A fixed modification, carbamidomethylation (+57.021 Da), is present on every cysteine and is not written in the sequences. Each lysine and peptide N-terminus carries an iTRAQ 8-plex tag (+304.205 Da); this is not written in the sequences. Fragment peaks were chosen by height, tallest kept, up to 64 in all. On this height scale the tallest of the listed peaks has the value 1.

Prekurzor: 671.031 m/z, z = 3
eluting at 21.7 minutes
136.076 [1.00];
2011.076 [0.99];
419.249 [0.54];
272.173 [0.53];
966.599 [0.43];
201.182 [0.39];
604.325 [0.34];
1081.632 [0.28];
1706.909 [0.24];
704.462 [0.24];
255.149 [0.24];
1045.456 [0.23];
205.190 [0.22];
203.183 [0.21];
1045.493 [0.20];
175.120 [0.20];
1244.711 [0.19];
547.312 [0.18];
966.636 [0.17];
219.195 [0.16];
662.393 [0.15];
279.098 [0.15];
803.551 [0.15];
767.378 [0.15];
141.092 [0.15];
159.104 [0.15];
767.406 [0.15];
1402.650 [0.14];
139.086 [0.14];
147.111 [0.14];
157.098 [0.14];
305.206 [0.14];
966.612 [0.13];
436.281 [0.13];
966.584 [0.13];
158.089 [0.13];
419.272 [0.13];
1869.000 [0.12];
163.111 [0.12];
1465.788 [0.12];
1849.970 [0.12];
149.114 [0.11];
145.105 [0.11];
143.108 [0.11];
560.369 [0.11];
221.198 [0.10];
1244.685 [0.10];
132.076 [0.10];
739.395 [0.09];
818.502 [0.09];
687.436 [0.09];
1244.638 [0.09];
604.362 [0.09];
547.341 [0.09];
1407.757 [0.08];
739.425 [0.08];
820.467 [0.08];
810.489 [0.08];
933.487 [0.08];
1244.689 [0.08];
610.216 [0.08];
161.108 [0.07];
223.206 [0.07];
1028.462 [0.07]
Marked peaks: 136.076 Imm-Y | 2011.076 p | 419.249 b1 | 272.173 y2 | 966.599 y5 | 604.325 b3 | 1081.632 y6 | 704.462 y3 | 255.149 y2-NH3 | 1045.493 b6 | 175.120 y1 | 547.312 b2 | 279.098 internal-YD | 803.551 y4 | 767.406 b4 | 687.436 y3-NH3 | 1407.757 y8 | 1244.689 y7 | 1028.462 b6-NH3
Top hit: NQGYYDYVKPR (firm, 99%)
Formula: C78[13C]14H139N23[15N]2O25 | Intensity explained: 50% | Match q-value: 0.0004 | Protein's organism: Felis catus | Neutral mass: 2010.071 Da

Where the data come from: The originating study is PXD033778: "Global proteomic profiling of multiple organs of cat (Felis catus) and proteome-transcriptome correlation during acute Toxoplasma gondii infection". The sample originates from Felis catus. Digestion enzyme: trypsin. Mass spectrometer: TripleTOF 5600.